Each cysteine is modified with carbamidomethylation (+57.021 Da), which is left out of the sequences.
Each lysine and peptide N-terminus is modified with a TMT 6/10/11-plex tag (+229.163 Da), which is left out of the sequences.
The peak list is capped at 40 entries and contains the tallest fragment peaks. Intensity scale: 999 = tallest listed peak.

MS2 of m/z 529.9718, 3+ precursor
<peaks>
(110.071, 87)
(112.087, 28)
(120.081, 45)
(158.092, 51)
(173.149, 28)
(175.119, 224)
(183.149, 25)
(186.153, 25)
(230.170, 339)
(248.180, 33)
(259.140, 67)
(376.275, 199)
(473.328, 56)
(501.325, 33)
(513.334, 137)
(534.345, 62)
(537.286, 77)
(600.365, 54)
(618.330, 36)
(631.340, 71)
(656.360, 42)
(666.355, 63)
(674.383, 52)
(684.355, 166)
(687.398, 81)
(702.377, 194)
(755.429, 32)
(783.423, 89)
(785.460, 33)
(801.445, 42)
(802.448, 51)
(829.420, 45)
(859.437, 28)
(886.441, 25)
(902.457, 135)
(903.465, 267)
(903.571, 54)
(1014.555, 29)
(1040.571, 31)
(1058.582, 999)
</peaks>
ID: WTGGAVVSSHK as its M+1 isotope (prob. 0.90)
Formula: C66[13C]8H117N17[15N]2O19
Monoisotopic mass: 1585.8982 Da
Explained intensity: 32%
Backbone bonds with an ion: 7 of 10
Precursor neutral mass: 1586.894 Da (M+1 peak)
Residues the ladder does not order: W1-G4
Assigned peaks: {"230.170": "whole tag", "376.275": "y1", "702.377": "b5", "513.334": "y2", "110.071": "imm. H", "687.398": "y4", "631.340": "b4", "600.365": "y3", "674.383": "a5", "802.448": "b6 13C", "801.445": "b6"}

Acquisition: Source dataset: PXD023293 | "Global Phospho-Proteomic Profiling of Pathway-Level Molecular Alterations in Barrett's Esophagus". The analysed material came from Homo sapiens. Sample conditions: material: esophageal biopsy; multiplexed: Barrett's esophagus, paired adjacent normal and non-Barrett's control biopsies. Peptides were generated by digestion with trypsin. Measured on Q Exactive HF-X. The software merged each recognised isotope cluster into one peak at charge 1.